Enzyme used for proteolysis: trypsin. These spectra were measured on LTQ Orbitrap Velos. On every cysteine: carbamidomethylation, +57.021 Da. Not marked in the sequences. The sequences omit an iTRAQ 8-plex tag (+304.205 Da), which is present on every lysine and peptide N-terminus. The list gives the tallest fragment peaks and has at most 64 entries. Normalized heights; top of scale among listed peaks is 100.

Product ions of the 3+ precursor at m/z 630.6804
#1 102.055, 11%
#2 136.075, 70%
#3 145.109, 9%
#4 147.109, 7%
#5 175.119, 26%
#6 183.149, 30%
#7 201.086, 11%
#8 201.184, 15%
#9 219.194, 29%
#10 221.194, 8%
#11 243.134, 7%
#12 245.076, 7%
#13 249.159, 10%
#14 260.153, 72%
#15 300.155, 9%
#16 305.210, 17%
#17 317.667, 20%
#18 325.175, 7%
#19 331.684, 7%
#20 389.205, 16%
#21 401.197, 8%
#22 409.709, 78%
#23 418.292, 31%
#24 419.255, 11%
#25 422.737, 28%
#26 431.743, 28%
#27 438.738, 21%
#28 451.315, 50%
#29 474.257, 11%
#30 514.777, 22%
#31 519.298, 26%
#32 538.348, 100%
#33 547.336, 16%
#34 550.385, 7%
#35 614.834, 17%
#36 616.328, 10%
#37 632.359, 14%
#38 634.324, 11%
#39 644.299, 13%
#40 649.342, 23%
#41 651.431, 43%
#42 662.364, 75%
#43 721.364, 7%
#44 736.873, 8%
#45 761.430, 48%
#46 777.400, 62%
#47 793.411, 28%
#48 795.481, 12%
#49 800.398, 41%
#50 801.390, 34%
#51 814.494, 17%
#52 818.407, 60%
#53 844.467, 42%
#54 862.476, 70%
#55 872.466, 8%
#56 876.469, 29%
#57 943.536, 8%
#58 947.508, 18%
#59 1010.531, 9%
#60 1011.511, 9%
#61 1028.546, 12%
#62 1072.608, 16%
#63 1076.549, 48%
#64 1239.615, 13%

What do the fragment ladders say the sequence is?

The precursor ion at m/z 630.6804 carries charge 3+, so its neutral mass is 1889.019 Da.

Reading from the C-terminal end, the y series starts at water plus a proton (19.018):
y1 175.119: +156.101 = R
y(n) 519.298: +344.179 = a stretch of undetermined residues
y(n) 634.324: +115.026 = D
y(n) 721.364: +87.040 = S
y(n) 818.407: +97.043 = P
y(n) 1028.546: +210.139 = a mass that would fit L/I + P
How far from the last y ion to MH+? 861.48 = a stretch of undetermined residues

The b ions, taken from the N-terminus, build up from a proton (1.007):
b1 418.292: +417.285 = L/I with the terminal +304.21
b2 547.336: +129.044 = E
b3 662.364: +115.028 = D
b4 761.430: +99.066 = V
b5 862.476: +101.046 = T
b7 1072.608: +210.132 = a mass that would fit L/I + P

Sequence with mass gaps: LEDVT{210.132}PSD{344.179}R. L is written for L/I.

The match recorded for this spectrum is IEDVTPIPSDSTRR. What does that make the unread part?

The gap of 210.132 is PI, calculated 210.137.
The gap of 344.179 is STR, calculated 344.181.
The whole peptide comes to 1889.016 Da, against 1889.019 measured.

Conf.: 0.99
Interpreted peaks:
102.055	immonium E
175.119	y1
245.076	int. ED
260.153	y4++
305.210	whole tag
317.667	y5++
401.197	y7-NH3++
409.709	y7++
418.292	b1
514.777	y9++
519.298	y4
547.336	b2
614.834	y11++
634.324	y5
644.299	int. PSDSTR
662.364	b3
721.364	y6
736.873	y13++
761.430	b4
800.398	y7-H2O
801.390	y7-NH3
818.407	y7
844.467	b5-H2O
862.476	b5
1010.531	y9-H2O
1011.511	y9-NH3
1028.546	y9
1072.608	b7